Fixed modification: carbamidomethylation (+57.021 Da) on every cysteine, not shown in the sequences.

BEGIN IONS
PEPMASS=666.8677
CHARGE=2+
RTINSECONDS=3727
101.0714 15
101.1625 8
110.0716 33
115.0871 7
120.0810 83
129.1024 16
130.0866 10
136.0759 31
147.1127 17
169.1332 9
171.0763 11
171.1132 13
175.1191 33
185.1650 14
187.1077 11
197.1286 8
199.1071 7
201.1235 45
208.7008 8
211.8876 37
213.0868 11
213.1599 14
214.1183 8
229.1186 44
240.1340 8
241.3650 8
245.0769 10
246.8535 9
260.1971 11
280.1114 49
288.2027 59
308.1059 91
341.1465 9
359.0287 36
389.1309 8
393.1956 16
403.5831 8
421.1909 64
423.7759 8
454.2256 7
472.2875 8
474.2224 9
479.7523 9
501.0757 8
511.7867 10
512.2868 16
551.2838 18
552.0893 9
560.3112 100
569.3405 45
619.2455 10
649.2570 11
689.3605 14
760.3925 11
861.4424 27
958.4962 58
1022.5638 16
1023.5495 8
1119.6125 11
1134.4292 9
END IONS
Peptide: GGVPPDQLPPSLR
Probability correct: 0.99
Precursor mass error: +0.8 ppm
Taxon: Homo sapiens
Peptide ends: one end was not made by the enzyme
Stretches of unproven order: G1-V3, P5-L8
Identified fragments: 101.0714 -> Q immonium | 175.1191 -> y1 | 214.1183 -> b3 | 288.2027 -> y2 | 341.1465 -> internal PDQ | 472.2875 -> y4 | 511.7867 -> y9++ | 551.2838 -> internal PPDQL | 560.3112 -> y10++ | 569.3405 -> y5 | 861.4424 -> b9 | 958.4962 -> b10 | 1022.5638 -> y9 | 1119.6125 -> y10

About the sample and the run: Derived from Homo sapiens. Conditions of this sample: material: brain microvessels; extract: tryptic peptides (FASP). Protease: trypsin. The instrument in this experiment was Q Exactive HF; ions were fragmented by HCD.